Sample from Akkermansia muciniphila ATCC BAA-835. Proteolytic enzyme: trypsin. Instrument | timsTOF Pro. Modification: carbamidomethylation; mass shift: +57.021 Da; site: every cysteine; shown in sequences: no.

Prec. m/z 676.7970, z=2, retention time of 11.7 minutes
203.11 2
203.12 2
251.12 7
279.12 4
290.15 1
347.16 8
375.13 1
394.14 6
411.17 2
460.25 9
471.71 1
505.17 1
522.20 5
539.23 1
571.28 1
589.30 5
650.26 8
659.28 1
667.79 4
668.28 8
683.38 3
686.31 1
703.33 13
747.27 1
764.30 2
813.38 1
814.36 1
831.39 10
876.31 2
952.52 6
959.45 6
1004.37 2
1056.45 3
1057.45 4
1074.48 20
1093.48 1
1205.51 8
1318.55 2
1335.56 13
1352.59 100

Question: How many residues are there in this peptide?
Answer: 11 residues long.

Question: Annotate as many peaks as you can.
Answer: 290.15 = y2; 347.16 = y3; 460.25 = y4; 589.30 = y5; 703.33 = y6; 831.39 = y7; 959.45 = y8; 1074.48 = y9; 1205.51 = y10; 279.12 = b2; 394.14 = b3; 522.20 = b4; 650.26 = b5; 764.30 = b6; 571.28 = y5-H2O; 686.31 = y6-NH3; 813.38 = y7-H2O; 814.36 = y7-NH3; 471.71 = y8-NH3 2+; 1056.45 = y9-H2O; 1057.45 = y9-NH3; 505.17 = b4-NH3; 747.27 = b6-NH3; 876.31 = b7-NH3; 251.12 = a2; 667.79 = precursor-H2O 2+; 668.28 = precursor-NH3 2+; 1352.59 = precursor; 375.13 = internal-MDQ

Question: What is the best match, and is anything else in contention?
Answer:
1. FMDQQNELGDR: 99%

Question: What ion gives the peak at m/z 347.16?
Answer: The ion observed at m/z 347.16 is y3. It represents the last 3 residues (GDR), charge 1+.

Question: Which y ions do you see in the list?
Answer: y2, y3, y4, y5, y6, y7, y8, y9 and y10.

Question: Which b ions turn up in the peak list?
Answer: b2, b3, b4, b5 and b6.